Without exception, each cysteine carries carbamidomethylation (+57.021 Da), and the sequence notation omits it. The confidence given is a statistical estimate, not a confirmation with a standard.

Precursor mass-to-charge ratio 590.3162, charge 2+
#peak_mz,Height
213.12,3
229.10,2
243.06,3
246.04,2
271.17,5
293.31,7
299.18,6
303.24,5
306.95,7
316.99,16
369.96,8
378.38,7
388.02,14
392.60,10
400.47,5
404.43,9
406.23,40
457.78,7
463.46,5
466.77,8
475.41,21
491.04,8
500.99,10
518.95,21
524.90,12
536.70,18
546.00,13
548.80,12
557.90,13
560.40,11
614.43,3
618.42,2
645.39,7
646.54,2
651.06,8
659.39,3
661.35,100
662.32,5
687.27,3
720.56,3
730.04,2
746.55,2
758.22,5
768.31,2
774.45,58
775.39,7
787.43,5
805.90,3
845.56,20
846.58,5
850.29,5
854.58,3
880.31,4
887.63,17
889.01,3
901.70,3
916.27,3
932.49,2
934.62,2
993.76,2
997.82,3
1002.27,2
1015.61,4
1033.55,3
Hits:
- YELLTEQVGK, probability 98%
Elemental formula: C53H86N12O18
Backbone bonds with an ion: 6 of 9
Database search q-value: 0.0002
Taxon: Bacillus subtilis
Annotation: 661.35 = y6 | 774.45 = y7 | 406.23 = b3 | 887.63 = y8 | 388.02 = y7(2+) | 560.40 = y5 | 775.39 = y7 M+1 | 303.24 = y3 | 662.32 = y6 M+1 | 1015.61 = b9-18 | 1033.55 = b9

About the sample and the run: Sample origin: Bacillus subtilis subsp. subtilis str. 168. Sample conditions: strain: 168; material: cells; medium: LB; extract: anti-FLAG affinity pull-down, in-gel tryptic digest. Proteins were digested with trypsin. The data come from Q Exactive Plus. Expect fragment mass errors of up to 0.5 m/z.